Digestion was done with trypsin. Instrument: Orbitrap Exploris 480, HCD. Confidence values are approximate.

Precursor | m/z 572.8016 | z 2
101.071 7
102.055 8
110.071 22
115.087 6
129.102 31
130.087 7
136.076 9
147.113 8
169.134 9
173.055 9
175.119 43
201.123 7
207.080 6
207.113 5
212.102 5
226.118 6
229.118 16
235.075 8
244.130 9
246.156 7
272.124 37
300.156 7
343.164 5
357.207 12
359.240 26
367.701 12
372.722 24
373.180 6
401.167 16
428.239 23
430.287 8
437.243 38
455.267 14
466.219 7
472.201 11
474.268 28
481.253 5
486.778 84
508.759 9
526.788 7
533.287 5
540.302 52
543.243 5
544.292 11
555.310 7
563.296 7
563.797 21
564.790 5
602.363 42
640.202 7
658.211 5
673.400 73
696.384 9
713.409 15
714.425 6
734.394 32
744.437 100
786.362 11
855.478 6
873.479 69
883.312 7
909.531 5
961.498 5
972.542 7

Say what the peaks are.
175.119 [y1] | 246.156 [y2] | 359.240 [y3] | 474.268 [y4] | 602.363 [y5] | 673.400 [y6] | 744.437 [y7] | 372.722 [y7^2+] | 873.479 [y8] | 437.243 [y8^2+] | 972.542 [y9] | 486.778 [y9^2+] | 544.292 [y10^2+] | 173.055 [b2] | 272.124 [b3] | 401.167 [b4] | 472.201 [b5] | 543.243 [b6] | 786.362 [b8] | 428.239 [y8-18^2+] | 244.130 [a3] | 563.797 [precursor-18^2+] | 201.123 [int(VE-28)] | 229.118 [int(VE)] | 300.156 [int(VEA)] | 102.055 [E immonium]

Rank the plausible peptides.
{"GDVEAAKDIAR": 0.99}

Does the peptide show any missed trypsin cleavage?
1 missed: after K7.

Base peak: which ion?
The annotation at m/z 744.437 is y7, which stands for the last 7 residues (AAKDIAR), charge 1+.